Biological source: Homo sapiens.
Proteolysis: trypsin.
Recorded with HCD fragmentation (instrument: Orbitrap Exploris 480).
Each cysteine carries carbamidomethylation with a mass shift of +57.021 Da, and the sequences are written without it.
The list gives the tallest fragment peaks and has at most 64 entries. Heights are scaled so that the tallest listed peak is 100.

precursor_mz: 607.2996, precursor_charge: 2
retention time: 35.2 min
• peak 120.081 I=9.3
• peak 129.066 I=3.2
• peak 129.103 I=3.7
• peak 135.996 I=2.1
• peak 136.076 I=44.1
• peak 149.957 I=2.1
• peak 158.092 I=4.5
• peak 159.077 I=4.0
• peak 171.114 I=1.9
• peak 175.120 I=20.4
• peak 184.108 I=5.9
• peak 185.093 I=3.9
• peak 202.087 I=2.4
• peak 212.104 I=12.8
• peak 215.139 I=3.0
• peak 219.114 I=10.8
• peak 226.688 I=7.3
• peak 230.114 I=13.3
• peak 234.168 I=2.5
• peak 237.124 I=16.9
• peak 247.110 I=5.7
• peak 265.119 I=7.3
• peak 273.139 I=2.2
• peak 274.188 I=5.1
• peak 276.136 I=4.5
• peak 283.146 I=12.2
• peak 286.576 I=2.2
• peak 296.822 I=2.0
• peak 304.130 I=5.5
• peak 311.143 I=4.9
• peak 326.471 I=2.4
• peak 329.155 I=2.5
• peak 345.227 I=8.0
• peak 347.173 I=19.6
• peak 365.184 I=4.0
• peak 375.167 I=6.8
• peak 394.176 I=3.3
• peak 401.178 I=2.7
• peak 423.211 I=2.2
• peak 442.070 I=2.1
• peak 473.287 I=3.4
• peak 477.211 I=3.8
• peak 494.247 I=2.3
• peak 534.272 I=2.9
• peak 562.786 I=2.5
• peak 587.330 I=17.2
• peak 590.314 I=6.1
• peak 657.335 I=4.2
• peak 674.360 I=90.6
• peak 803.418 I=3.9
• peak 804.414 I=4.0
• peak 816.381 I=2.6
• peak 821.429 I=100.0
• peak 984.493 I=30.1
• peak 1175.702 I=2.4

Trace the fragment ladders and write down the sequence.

Since the precursor at m/z 607.2996 has charge 2+, its neutral mass is 1212.585 Da.

y-ion series, C-terminus onward, starting at 19.018 (water plus a proton):
y1 175.120: +156.102 = R
y2 274.188: +99.068 = V
y3 345.227: +71.039 = A
y4 473.287: +128.060 = Q
y5 587.330: +114.043 = N
y6 674.360: +87.030 = S
y7 821.429: +147.069 = F
y8 984.493: +163.064 = Y
MH+ exceeds the last y ion by 229.10, corresponding to possibly Q + T

b ladder, starting at 1.007 for a proton, read from the N-terminus:
b? 129.066: +128.059 = possibly Q, or A + G
b? 230.114: +101.048 = T

Partial sequence: {128.059}TYFSNQAVR.

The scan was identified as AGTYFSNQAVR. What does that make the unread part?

- AG: calculated 128.059, observed 128.059
Its calculated mass is 1212.589 Da, and the precursor gives 1212.585.

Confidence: confident
Ion assignments: 821.429: y7+, 674.360: y6+, 136.076: imm. Y, 984.493: y8+, 175.120: y1+, 587.330: y5+, 237.124: int. TY-CO, 230.114: b3+, 212.104: b3-H2O+, 283.146: int. YF-CO, 120.081: imm. F, 345.227: y3+, 265.119: int. TY, 375.167: b4-H2O+, 247.110: int. TY-H2O, 274.188: y2+, 311.143: int. YF, 158.092: y1-NH3+, 657.335: y6-NH3+, 159.077: int. GT, 804.414: y7-H2O+ isotope, 803.418: y7-H2O+, 477.211: int. FSNQ, 473.287: y4+, 129.066: b2+, 534.272: y9-H2O++, 401.178: int. SNQA, 562.786: y10-H2O++, 171.114: int. AV